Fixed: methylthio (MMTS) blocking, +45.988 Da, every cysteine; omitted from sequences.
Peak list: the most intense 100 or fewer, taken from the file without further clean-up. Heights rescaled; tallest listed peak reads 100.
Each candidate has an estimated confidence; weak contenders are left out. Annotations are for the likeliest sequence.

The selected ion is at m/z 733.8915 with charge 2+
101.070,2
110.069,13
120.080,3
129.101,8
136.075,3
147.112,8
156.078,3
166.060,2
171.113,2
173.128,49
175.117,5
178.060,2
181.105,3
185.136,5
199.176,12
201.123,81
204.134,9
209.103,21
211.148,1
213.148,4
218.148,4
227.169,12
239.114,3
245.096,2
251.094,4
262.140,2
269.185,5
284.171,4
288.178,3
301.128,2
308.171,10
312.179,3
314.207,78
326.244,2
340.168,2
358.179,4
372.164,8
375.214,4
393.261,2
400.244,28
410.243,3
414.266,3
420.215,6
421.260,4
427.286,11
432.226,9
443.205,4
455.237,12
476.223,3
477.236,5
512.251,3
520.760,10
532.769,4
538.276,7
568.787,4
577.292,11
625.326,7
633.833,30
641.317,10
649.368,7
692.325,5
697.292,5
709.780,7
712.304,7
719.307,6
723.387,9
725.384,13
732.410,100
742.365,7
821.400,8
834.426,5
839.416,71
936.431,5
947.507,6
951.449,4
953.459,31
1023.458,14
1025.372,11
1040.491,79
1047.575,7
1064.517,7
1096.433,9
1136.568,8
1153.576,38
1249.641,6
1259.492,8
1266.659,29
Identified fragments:
  110.069 immonium H
  129.101 y1-H2O
  147.112 y1
  173.128 a2
  201.123 b2
  284.171 y2
  314.207 b3
  326.244 VLL internal
  420.215 y7(2+)
  427.286 b4
  455.237 y4
  477.236 y8(2+)
  577.292 y10(2+)
  625.326 y11-NH3(2+)
  633.833 y11(2+)
  641.317 y5
  725.384 precursor-NH3(2+)
  742.365 y6
  821.400 y7-H2O
  839.416 y7
  936.431 y8-NH3
  953.459 y8
  1023.458 y9-NH3
  1040.491 y9
  1153.576 y10
  1249.641 y11-NH3
  1266.659 y11
Peptide: TVLLSNPTWGNHK [near certain]
Modified residues: none
Backbone bonds with an ion: 10 of 12
Protein: Aspartate aminotransferase (HPBE_LOCUS6469, A0A183FI07)
Protein positions: 125-137
Protein's organism: Heligmosomoides polygyrus
Observed mass: 1465.768 Da
Residues the ladder does not order: T1-V2, G10-N11

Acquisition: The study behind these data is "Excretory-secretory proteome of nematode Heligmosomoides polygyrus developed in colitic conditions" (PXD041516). The material is from Heligmosomoides polygyrus bakeri. L4 larvae collected 6 days post infection, cultured in vitro by sex; excretory-secretory proteins trypsin digested; LC-MS/MS on LTQ Orbitrap Elite (HCD); Mascot search against NCBInr Nematoda. The sample: material: excretory-secretory products; time: L4 stage (6 days post infection). Cleavage enzyme: trypsin. The mass spectrometer was LTQ Orbitrap Elite.